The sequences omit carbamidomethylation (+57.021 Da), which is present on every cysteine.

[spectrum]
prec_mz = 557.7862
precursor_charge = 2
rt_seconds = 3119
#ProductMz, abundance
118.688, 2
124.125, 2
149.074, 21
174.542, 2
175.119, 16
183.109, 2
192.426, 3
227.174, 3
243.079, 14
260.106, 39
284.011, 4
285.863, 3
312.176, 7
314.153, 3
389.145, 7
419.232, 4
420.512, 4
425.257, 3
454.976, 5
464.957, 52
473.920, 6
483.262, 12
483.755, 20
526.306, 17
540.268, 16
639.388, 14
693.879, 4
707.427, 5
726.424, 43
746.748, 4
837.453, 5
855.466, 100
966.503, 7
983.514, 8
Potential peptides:
1) MQESLTLHR: confident, 99%
Mods: none
Chemical formula: C46H79N15O15S
Calculated monoisotopic mass: 1113.5601 Da
Explained intensity: 69%
From protein: Serotonin N-acetyltransferase (AANAT, Q16613)
Residues: 105-113
Precursor neutral mass: 1113.558 Da
Residues the ladder does not order: none
Identified fragments: y1 (175.119) | b2-NH3 (243.079) | b2 (260.106) | y2 (312.176) | b3 (389.145) | y7-H2O++ (419.232) | y3 (425.257) | y8-H2O++ (483.262) | y8-NH3++ (483.755) | y4 (526.306) | y5 (639.388) | y6 (726.424) | y7-H2O (837.453) | y7 (855.466) | y8-NH3 (966.503) | y8 (983.514)

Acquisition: This sample is of Homo sapiens origin. How were the ions fragmented? By HCD.